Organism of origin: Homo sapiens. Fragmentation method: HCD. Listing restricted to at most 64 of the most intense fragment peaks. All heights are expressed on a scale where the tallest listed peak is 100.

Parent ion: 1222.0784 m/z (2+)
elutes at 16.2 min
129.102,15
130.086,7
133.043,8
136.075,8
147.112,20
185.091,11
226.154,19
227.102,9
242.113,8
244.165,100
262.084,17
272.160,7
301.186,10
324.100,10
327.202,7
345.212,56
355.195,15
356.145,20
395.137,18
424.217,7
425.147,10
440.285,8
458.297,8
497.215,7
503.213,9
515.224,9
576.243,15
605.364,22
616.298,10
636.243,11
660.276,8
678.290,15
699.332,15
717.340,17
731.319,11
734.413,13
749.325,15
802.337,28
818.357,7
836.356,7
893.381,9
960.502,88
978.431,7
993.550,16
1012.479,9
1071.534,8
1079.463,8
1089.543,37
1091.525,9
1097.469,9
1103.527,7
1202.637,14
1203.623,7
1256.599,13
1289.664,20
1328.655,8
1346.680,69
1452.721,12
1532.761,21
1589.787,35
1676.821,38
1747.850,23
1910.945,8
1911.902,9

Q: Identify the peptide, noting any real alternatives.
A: LGTTC[Carbamidomethyl]YASGWGSIEPEEFLTPK, 0.99

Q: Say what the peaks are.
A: 129.102: y1-H2O, 130.086: y1-NH3, 133.043: immonium C(cam), 136.075: immonium Y, 147.112: y1, 226.154: y2-H2O, 227.102: int. EP, 244.165: y2, 262.084: int. TC[Carbamidomethyl], 272.160: b3, 324.100: int. C[Carbamidomethyl]Y, 327.202: y3-H2O, 345.212: y3, 355.195: b4-H2O, 356.145: int. EPE, 395.137: int. C[Carbamidomethyl]YA, 425.147: int. TC[Carbamidomethyl]Y, 440.285: y4-H2O, 458.297: y4, 503.213: int. PEEF, 515.224: b5-H2O, 605.364: y5, 616.298: int. PEEFL, 678.290: b6-H2O, 717.340: int. PEEFLT, 734.413: y6, 749.325: b7-H2O, 836.356: b8-H2O, 893.381: b9-H2O, 960.502: y8, 1071.534: y9-H2O, 1079.463: b10-H2O, 1089.543: y9, 1097.469: b10, 1202.637: y10, 1289.664: y11, 1346.680: y12, 1532.761: y13, 1589.787: y14, 1676.821: y15, 1747.850: y16

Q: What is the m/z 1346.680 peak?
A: m/z 1346.680 is labelled y12, which refers to the last 12 residues (GSIEPEEFLTPK), charge 1+.

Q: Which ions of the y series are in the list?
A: y1, y2, y3, y4, y5, y6, y8, y9, y10, y11, y12, y13, y14, y15 and y16.

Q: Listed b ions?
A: b3 and b10.